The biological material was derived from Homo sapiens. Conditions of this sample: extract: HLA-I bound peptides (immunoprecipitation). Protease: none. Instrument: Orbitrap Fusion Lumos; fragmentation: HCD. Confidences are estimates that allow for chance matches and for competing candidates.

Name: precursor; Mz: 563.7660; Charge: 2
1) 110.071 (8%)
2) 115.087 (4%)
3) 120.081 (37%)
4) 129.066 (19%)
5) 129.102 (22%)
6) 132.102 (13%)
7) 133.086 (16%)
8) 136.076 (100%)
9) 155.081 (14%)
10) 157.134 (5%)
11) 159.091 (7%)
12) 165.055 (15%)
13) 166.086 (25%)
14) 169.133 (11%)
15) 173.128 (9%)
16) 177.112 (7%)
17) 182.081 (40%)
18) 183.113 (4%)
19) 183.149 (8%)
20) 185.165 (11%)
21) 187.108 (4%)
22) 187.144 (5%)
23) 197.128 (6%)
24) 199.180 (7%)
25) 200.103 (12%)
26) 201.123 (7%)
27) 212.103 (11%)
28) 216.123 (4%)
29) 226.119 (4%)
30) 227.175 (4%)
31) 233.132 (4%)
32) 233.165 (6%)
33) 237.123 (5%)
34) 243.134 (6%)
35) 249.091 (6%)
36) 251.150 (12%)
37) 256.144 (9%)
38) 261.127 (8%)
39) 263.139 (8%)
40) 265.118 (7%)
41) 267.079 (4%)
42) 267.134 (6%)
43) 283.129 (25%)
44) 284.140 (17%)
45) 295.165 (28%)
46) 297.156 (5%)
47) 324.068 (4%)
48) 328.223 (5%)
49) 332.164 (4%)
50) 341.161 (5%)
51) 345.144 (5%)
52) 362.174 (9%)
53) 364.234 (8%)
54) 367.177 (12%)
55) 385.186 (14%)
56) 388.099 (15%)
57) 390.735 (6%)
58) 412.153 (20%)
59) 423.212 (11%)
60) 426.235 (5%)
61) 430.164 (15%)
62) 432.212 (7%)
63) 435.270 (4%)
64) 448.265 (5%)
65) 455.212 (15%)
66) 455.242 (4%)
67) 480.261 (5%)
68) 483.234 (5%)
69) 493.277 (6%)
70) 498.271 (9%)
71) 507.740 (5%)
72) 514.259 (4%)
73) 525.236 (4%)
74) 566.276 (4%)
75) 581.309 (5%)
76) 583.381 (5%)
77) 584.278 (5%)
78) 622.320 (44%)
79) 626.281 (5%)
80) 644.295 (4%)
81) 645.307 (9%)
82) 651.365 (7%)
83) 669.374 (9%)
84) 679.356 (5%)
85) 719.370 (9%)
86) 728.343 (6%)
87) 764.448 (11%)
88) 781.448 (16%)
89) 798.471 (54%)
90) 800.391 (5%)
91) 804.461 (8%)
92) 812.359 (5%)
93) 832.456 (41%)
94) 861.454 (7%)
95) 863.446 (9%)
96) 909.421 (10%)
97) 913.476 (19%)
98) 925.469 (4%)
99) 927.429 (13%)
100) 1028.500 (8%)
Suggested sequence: AGAPWTLM(ox)TY
Confidence in the match: 99%
Mods: oxidation on M8; Monoisotopic mass: 1125.5165 Da; Precursor mass error: +0.9 ppm; Matched intensity: 33%; Bonds covered: 8 of 9; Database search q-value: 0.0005; From protein: Uroporphyrinogen decarboxylase (UROD, P06132); Location: 155-164; Taxon: Homo sapiens; Measured neutral mass: 1125.517 Da
Ion assignments:
136.076,imm(Y)
182.081,y(1)+
283.129,y(2)+
412.153,y(3)-H2O+
129.066,b(2)+
430.164,y(3)+
385.186,internal-PWT
927.429,y(7)+
367.177,internal-PWT-H2O
200.103,b(3)+
909.421,y(7)-H2O+
362.174,internal-TLM(ox)
645.307,internal-PWTLM(ox)
498.271,internal-PWTL
265.118,y(2)-H2O+
159.091,imm(W)
483.234,b(5)+
584.278,b(6)+
679.356,b(7)-H2O+
626.281,y(5)-H2O+
812.359,y(6)-H2O+
297.156,b(4)+
644.295,y(5)+
525.236,y(4)-H2O+
455.242,a(5)+
566.276,b(6)-H2O+
226.119,internal-GAP
Probably co-isolated: HLLEEPIYL, 2+, precursor 563.81. Ions: y(1)+ 132.102, b(2)+ 251.150, y(2)+ 295.165, b(3)+ 364.234, b(4)+ 493.277, b(5)+ 622.320, b(6)+ 719.370, b(7)+ 832.456